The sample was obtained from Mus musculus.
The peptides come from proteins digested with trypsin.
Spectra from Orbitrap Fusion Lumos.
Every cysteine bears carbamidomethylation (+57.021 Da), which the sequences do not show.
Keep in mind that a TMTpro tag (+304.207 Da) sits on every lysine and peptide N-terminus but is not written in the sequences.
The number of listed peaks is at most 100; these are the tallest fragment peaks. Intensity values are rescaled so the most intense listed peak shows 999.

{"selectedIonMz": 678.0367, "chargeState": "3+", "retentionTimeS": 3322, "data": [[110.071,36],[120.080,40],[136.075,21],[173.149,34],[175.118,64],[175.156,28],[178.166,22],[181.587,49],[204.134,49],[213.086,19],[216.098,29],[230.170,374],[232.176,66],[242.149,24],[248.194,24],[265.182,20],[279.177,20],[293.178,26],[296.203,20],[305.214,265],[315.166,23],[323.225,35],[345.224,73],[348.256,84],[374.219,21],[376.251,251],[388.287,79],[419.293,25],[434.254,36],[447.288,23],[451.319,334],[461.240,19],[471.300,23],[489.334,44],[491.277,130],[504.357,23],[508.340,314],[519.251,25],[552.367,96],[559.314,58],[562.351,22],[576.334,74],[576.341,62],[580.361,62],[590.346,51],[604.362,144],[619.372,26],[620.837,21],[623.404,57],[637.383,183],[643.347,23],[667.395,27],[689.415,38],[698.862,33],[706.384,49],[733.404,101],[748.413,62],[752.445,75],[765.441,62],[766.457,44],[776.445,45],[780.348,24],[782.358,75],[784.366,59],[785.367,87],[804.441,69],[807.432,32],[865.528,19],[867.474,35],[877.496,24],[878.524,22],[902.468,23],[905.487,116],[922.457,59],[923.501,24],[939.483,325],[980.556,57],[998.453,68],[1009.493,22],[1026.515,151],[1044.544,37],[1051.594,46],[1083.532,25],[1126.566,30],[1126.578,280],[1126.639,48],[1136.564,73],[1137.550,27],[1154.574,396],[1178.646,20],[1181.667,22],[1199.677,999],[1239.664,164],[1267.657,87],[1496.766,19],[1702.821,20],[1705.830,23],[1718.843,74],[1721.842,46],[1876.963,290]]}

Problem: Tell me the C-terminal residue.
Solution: Lysine, symbol K.

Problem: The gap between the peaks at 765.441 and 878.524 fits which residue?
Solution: Observed difference: 113.083. Matching residue: leucine or isoleucine (L/I). Residue mass: 113.084.

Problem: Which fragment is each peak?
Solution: 451.319 [y1], 508.340 [y2], 637.383 [y3], 765.441 [y4], 878.524 [y5], 576.341 [b2], 939.483 [b5], 1026.515 [b6], 1154.574 [b7], 1267.657 [b8], 619.372 [y3-H2O], 748.413 [y4-NH3], 374.219 [y4-H2O++], 559.314 [b2-NH3], 706.384 [b3-NH3], 807.432 [b4-NH3], 922.457 [b5-NH3], 461.240 [b5-H2O++], 1009.493 [b6-NH3], 1136.564 [b7-H2O], 1137.550 [b7-NH3], 1126.578 [a7], 1239.664 [a8], 120.080 [immonium F], 305.214 [cleaved tag]

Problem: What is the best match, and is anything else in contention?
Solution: RDFTDSQLQEGK (near certain)

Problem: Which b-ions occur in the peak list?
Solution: b2, b5, b6, b7 and b8.